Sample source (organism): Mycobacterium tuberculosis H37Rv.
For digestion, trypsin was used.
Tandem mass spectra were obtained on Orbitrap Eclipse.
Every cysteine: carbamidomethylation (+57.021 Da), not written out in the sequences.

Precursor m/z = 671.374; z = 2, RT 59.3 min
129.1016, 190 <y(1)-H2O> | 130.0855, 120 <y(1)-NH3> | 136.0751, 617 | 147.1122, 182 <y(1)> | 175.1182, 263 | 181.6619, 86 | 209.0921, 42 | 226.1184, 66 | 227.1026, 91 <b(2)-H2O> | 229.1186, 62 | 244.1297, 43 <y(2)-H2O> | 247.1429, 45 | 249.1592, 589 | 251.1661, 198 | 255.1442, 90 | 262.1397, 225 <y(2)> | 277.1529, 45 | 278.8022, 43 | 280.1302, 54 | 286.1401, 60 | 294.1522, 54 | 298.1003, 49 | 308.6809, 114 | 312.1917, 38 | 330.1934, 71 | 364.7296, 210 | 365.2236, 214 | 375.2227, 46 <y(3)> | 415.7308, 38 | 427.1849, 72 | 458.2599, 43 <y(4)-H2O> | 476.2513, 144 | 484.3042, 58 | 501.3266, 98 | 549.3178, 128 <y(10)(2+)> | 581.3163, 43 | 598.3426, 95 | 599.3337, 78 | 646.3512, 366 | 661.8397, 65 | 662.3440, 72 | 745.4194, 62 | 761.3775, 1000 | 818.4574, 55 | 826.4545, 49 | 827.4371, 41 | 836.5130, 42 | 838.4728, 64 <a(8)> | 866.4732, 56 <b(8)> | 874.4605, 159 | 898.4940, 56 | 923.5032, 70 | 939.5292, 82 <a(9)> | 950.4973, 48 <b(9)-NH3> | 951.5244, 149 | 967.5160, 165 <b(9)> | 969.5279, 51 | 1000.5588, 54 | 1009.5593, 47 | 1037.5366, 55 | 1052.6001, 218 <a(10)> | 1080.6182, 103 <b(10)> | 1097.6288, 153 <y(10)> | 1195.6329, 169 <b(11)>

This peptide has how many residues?
12 residues.

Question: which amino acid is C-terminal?
K = lysine.

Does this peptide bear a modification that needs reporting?
Yes, the following: acetylation on the N-terminus.

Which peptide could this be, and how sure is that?
(+42.01)-TTPGRPLTTLDK [99%]

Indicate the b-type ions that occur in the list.
b8, b9, b10 and b11.